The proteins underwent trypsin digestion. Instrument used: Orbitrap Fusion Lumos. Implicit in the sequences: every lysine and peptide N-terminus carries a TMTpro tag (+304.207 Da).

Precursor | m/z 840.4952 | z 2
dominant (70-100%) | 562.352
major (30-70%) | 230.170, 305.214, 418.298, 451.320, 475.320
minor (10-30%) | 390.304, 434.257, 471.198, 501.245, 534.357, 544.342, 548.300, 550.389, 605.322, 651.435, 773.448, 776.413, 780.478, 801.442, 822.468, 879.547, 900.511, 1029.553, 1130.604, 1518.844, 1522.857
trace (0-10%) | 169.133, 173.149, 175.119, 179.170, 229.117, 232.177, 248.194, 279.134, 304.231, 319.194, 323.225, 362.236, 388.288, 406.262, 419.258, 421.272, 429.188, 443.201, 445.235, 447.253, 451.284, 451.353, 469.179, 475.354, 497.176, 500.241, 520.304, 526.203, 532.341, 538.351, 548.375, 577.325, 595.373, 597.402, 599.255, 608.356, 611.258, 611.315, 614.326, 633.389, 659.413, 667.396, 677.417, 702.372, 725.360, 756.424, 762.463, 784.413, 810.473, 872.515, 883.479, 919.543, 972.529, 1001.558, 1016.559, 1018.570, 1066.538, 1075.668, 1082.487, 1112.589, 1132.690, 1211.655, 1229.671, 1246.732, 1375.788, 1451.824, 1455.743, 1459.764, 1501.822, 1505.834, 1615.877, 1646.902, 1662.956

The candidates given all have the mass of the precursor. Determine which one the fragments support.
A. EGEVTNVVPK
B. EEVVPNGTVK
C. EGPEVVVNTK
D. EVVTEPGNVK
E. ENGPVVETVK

E

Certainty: almost certain, 99%
Fragment matches:
  305.214 tag ion
  406.262 a1
  434.257 b1
  451.320 y1
  520.304 a2
  548.300 b2
  550.389 y2
  577.325 a3
  605.322 b3
  651.435 y3
  702.372 b4
  762.463 y4-H2O
  773.448 a5
  780.478 y4
  784.413 b5-NH3
  801.442 b5
  872.515 a6
  879.547 y5
  883.479 b6-NH3
  900.511 b6
  1001.558 a7
  1029.553 b7
  1075.668 y7
  1112.589 b8-H2O
  1130.604 b8
  1132.690 y8
  1211.655 b9-H2O
  1229.671 b9
  1246.732 y9